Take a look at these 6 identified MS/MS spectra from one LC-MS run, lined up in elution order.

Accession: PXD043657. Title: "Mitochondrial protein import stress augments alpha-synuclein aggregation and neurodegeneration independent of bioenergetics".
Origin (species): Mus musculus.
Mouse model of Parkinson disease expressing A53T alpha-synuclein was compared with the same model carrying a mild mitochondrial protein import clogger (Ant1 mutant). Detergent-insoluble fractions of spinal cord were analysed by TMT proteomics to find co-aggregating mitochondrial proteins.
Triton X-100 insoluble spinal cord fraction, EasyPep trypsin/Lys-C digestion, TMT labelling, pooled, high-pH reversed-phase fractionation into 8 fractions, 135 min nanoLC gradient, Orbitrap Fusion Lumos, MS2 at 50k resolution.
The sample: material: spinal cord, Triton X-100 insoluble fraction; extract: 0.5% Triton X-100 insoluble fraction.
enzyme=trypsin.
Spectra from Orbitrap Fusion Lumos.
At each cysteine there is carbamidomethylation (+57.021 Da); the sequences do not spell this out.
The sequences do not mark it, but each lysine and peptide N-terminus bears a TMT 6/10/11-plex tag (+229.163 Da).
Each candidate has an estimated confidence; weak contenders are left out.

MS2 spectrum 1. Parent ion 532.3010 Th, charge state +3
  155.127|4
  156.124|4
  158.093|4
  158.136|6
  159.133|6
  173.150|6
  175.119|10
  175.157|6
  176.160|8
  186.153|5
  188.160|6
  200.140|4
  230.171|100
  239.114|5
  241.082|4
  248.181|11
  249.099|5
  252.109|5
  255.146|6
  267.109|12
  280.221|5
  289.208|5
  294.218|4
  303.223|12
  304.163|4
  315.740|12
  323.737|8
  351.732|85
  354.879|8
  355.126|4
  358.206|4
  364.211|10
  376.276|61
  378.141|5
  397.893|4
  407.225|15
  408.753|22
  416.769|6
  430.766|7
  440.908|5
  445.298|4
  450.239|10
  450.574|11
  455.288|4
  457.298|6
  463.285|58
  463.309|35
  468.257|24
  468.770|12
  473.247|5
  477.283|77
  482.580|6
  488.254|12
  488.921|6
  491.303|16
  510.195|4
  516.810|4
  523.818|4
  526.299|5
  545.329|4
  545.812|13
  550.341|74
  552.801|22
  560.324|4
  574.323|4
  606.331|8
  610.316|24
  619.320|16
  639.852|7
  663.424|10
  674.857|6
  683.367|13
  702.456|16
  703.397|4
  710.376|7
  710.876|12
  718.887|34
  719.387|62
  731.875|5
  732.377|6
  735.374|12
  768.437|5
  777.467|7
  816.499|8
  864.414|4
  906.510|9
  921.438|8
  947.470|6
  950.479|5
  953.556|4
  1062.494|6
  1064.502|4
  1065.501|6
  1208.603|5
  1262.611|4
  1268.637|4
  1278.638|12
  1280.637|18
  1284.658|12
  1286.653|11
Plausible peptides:
* SKGEEDDK, probability 90%
Assigned peaks:
230.171,tag ion
289.208,a1
376.276,y1
430.766,b4++
491.303,y2
526.299,p-H2O+++
552.801,b6++
606.331,y3
610.316,b7++
639.852,y7++
735.374,y4
864.414,y5
921.438,y6

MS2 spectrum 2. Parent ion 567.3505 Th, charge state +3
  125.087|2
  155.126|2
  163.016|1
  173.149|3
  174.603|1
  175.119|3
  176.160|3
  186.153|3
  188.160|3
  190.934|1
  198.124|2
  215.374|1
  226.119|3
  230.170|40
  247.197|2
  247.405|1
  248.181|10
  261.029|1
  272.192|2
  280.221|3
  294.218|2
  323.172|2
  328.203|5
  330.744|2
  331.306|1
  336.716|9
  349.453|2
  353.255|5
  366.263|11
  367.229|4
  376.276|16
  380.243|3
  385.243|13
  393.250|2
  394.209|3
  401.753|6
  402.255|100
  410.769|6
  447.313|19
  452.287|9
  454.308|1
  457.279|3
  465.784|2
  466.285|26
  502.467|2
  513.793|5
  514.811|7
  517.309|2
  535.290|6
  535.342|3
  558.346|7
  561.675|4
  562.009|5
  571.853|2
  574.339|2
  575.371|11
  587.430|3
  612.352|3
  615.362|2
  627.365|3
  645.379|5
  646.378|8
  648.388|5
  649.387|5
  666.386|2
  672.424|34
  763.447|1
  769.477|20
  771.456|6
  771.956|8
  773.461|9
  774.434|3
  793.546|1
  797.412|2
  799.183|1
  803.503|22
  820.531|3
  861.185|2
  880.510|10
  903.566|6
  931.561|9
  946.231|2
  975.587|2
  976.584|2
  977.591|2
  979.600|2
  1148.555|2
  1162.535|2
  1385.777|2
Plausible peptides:
* KTDQPPQAK, probability 99%
Assigned peaks:
198.124,int. QP-CO
226.119,int. QP
230.170,tag ion
294.218,b1++
323.172,int. QPP
328.203,y4-NH3++
336.716,y4++
376.276,y1
385.243,y5++
393.250,b3-H2O++
394.209,int. PPQA
402.255,b3++
447.313,y2
457.279,b4-H2O++
466.285,b4++
514.811,b5++
558.346,y3-NH3
561.675,p-NH3+++
562.009,p-NH3+++ isotope
575.371,y3
587.430,b1
627.365,b7++
672.424,y4
769.477,y5
803.503,b3
880.510,y6-NH3
903.566,a4
931.561,b4

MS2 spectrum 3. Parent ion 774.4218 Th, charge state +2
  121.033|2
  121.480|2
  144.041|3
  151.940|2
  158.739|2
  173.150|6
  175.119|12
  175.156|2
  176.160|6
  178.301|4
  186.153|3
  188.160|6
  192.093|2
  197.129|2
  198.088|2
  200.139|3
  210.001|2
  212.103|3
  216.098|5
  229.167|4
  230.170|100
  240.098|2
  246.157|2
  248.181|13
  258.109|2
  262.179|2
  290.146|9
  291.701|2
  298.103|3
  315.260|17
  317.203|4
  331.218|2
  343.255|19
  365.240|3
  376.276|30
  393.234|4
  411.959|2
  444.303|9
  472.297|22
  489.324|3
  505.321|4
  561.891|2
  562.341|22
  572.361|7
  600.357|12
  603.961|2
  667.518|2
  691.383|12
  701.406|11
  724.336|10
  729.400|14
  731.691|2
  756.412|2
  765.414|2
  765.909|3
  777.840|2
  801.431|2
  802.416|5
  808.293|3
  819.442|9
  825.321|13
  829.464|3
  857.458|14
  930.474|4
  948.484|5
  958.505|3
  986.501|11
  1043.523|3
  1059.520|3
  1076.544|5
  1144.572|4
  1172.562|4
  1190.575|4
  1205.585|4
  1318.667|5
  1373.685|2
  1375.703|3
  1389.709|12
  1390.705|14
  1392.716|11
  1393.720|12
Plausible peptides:
* LEQEQEGEK, probability 99%
Assigned peaks:
230.170,tag ion
240.098,int. EQ-H2O
258.109,int. EQ
315.260,a1
343.255,b1
376.276,y1
444.303,a2
472.297,b2
505.321,y2
562.341,y3
572.361,a3
600.357,b3
691.383,y4
701.406,a4
729.400,b4
765.414,p-H2O++
765.909,p-NH3++
801.431,y5-H2O
802.416,y5-NH3
819.442,y5
829.464,a5
857.458,b5
930.474,y6-H2O
948.484,y6
958.505,a6
986.501,b6
1043.523,b7
1059.520,y7-NH3
1076.544,y7
1144.572,a8
1172.562,b8
1205.585,y8

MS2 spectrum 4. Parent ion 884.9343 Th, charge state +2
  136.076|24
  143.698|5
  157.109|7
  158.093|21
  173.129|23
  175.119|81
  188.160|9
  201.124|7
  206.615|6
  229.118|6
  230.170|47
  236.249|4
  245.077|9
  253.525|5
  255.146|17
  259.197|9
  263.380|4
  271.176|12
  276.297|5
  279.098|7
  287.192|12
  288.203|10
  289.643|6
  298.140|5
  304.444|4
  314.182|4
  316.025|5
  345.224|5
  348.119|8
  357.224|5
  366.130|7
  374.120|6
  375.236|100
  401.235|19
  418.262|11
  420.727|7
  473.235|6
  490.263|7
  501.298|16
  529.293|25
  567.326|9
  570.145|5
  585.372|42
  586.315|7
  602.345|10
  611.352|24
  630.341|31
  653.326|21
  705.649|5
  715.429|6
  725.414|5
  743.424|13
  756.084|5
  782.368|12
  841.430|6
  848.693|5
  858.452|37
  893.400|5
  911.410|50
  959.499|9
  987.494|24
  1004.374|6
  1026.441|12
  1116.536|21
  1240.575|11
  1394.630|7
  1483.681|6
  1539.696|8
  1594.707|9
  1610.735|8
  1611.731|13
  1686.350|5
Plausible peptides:
* GNQTIDEEYDSIR, probability 99%
Assigned peaks:
136.076,imm Y
157.109,y1-H2O
158.093,y1-NH3
173.129,int. SI-CO
175.119,y1
201.124,int. SI
229.118,int. ID
230.170,tag ion
245.077,int. DE
259.197,a1
271.176,y2-NH3
279.098,int. YD
287.192,b1
288.203,y2
348.119,int. YDS-H2O
357.224,y3-H2O
366.130,int. YDS
374.120,int. DEE
375.236,y3
401.235,b2
473.235,y4-NH3
490.263,y4
501.298,a3
529.293,b3
602.345,a4
630.341,b4
653.326,y5
715.429,a5
725.414,b5-H2O
743.424,b5
782.368,y6
841.430,b6-NH3
858.452,b6
893.400,y7-H2O
911.410,y7
959.499,a7
987.494,b7
1026.441,y8
1116.536,b8
1240.575,y10
1394.630,b10

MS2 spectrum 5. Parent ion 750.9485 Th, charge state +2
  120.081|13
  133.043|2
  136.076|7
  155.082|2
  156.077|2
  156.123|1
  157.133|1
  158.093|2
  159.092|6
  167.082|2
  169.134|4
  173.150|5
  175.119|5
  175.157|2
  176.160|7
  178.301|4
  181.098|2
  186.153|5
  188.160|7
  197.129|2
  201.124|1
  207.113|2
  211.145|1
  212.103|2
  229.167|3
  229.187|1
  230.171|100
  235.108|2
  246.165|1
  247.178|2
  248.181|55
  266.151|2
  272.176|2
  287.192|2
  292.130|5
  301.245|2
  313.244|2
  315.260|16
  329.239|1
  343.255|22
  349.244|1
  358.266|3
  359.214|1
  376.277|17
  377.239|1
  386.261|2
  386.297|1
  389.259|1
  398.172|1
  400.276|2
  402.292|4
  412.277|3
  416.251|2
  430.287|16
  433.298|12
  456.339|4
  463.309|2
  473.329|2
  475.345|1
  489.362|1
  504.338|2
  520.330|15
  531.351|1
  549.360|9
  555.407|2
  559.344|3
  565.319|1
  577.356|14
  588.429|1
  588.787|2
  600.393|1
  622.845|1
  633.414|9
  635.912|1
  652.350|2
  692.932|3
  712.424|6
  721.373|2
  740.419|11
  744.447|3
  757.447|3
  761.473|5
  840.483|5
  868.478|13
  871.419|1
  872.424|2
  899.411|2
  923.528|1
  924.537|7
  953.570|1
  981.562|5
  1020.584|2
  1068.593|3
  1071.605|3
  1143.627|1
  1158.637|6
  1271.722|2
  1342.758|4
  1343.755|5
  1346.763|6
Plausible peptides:
* LSFYQLSGK, probability 99%
Assigned peaks:
120.081,imm F
136.076,imm Y
230.171,tag ion
315.260,a1
343.255,b1
358.266,y1-H2O
376.277,y1
398.172,int. SFY
402.292,a2
412.277,b2-H2O
430.287,b2
433.298,y2
520.330,y3
549.360,a3
559.344,b3-H2O
577.356,b3
633.414,y4
712.424,a4
740.419,b4
744.447,y5-NH3
761.473,y5
840.483,a5
868.478,b5
924.537,y6
953.570,a6
981.562,b6
1068.593,b7
1071.605,y7
1158.637,y8

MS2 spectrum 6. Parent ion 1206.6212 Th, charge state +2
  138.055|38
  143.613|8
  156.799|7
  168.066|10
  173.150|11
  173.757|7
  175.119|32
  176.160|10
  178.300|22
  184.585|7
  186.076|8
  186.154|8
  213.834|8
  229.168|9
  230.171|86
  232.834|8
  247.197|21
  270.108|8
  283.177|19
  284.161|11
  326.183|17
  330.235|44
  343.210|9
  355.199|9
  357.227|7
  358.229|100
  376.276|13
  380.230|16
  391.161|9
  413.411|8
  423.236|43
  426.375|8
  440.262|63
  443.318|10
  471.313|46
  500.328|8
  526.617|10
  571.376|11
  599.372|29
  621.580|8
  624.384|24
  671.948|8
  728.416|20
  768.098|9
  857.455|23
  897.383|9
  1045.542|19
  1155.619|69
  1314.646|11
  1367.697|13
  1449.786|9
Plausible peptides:
* QLQEETSPDGIMTEALPPAR, probability 99%
Assigned peaks:
175.119,y1
230.171,tag ion
270.108,int. PDG
326.183,y3-NH3
330.235,a1
343.210,y3
358.229,b1
423.236,y4-NH3
440.262,y4
443.318,a2
471.313,b2
571.376,a3
599.372,b3
624.384,y6
728.416,b4
857.455,b5
1045.542,b7
1155.619,y11
1314.646,b10
1367.697,y13